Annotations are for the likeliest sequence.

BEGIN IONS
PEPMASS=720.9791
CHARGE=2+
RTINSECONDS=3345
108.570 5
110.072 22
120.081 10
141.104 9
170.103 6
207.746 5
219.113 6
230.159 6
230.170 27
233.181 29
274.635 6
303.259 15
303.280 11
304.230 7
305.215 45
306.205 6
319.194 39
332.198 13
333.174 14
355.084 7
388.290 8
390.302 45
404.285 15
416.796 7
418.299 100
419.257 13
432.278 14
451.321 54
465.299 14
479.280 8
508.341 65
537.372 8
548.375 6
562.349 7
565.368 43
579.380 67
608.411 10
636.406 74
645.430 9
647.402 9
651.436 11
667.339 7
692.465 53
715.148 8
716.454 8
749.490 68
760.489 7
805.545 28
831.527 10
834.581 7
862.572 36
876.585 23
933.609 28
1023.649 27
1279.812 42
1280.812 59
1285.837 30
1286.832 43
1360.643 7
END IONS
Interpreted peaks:
120.08	Imm-F
219.11	internal FA
305.22	whole tag
332.20	internal FAL
390.30	a1
418.30	b1
451.32	y1
508.34	y2
537.37	a2
562.35	y3-17
565.37	b2
579.38	y3
608.41	a3
636.41	b3
692.47	y4
749.49	b4
805.55	y5
834.58	a5
862.57	b5
876.59	y6
933.61	b6
1023.65	y7
Likeliest peptide: (tmtpro)-IFALLAGK(tmtpro)
P(correct): 0.99
Next best: none close
Cleavages seen: 7 of 7 | Protein match: Nuclear pore complex protein Nup98-Nup96 (NUP98, P52948) | Location: 1398-1405 | Species: Homo sapiens

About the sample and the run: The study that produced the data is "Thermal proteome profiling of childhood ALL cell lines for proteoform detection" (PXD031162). Derived from Homo sapiens. Recorded for this sample: material: cells; health: childhood B cell precursor acute lymphoblastic leukemia; extract: soluble protein after heat treatment; fraction: 57. Proteins were subjected to digestion with trypsin. Run on Q Exactive HF, fragmented with HCD.